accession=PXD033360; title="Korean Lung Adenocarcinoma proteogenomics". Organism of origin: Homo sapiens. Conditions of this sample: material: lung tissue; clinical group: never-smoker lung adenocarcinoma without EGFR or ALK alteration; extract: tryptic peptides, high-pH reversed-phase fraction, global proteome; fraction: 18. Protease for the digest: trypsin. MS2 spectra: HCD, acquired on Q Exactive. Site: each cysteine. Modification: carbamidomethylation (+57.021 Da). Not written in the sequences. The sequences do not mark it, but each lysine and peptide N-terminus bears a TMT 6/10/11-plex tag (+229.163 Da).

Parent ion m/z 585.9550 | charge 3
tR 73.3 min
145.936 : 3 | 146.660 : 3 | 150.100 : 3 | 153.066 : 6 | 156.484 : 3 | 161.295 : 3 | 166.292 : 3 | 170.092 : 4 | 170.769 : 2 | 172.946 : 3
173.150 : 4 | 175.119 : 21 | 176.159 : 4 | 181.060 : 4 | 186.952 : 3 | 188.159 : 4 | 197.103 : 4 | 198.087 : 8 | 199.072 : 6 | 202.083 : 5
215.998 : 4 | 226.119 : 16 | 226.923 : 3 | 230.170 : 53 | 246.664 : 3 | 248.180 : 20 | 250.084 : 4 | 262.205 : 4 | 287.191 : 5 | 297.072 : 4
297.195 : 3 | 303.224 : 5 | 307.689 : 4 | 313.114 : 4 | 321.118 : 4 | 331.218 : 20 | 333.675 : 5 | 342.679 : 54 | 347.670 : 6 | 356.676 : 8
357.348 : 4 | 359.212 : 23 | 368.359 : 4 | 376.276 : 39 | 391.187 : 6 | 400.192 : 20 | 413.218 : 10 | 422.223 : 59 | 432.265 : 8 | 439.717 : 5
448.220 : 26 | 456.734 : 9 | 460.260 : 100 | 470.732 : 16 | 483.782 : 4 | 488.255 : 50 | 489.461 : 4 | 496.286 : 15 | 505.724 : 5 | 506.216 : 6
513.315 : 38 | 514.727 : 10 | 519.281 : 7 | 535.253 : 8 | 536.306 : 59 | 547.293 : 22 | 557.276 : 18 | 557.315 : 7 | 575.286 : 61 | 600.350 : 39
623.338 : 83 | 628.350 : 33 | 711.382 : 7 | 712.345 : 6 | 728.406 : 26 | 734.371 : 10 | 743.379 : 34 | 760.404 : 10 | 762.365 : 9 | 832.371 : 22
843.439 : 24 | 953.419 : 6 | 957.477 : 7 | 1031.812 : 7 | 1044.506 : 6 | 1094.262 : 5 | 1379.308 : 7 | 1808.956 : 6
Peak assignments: 175.119 (y1) | 513.315 (y4) | 600.350 (y5) | 728.406 (y6) | 843.439 (y7) | 422.223 (y7++) | 957.477 (y8) | 1044.506 (y9) | 359.212 (b1) | 488.255 (b2) | 575.286 (b3) | 712.345 (b4) | 356.676 (b4++) | 400.192 (b5++) | 514.727 (b7++) | 496.286 (y4-NH3) | 711.382 (y6-NH3) | 413.218 (y7-H2O++) | 470.732 (y8-NH3++) | 557.276 (b3-H2O) | 347.670 (b4-H2O++) | 391.187 (b5-H2O++) | 505.724 (b7-H2O++) | 506.216 (b7-NH3++) | 331.218 (a1) | 460.260 (a2) | 547.293 (a3) | 202.083 (internal-SN) | 226.119 (internal-PQ) | 230.170 (cleaved tag)
First choice: EESHSNDQSPQIR
Assignment confidence: 99%
PTMs: only the fixed ones | Calculated monoisotopic mass: 1754.8386 Da | Cleavages seen: 10 of 12 | From protein: Echinoderm microtubule-associated protein-like 4 (EML4, Q9HC35) | Protein positions: 130-142 | Taxon: Homo sapiens | Precursor neutral mass: 1754.843 Da